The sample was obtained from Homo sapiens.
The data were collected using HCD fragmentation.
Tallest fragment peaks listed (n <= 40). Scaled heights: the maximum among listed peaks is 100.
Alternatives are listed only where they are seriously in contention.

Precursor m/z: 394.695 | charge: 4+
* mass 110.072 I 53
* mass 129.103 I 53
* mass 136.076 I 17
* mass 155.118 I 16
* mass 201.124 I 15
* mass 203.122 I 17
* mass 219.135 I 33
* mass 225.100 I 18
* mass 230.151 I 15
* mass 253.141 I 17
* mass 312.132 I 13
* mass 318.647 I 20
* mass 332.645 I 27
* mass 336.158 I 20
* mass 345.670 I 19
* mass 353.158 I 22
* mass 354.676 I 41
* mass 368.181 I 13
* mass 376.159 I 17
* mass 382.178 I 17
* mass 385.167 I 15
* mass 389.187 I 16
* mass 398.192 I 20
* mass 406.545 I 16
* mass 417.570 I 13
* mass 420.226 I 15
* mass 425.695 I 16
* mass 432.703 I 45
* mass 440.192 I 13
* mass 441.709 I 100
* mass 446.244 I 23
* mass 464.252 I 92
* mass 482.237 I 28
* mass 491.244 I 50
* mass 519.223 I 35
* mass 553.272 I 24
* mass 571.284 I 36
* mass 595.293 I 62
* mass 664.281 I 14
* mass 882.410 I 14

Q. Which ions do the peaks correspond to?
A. 219.14: y2 +SL, 571.28: y6, 354.68: y7 2+ +H, 398.19: y8 2+ +S, 882.41: y9 +S, 441.71: y9 2+, 491.24: y10 2+ +V, 230.15: b2 +KT, 464.25: b4 +YA, 595.29: b5 +M, 201.12: y2-H2O, 553.27: y6-H2O, 345.67: y7-H2O 2+, 389.19: y8-H2O 2+, 432.70: y9-H2O 2+, 482.24: y10-H2O 2+, 446.24: b4-H2O, 225.10: SH internal, 312.13: SSH internal, 336.16: TYA internal, 353.16: HSAG internal, 110.07: imm. H, 136.08: imm. Y

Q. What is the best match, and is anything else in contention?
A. KTYAMVSSHSAGHSL
How sure: very strong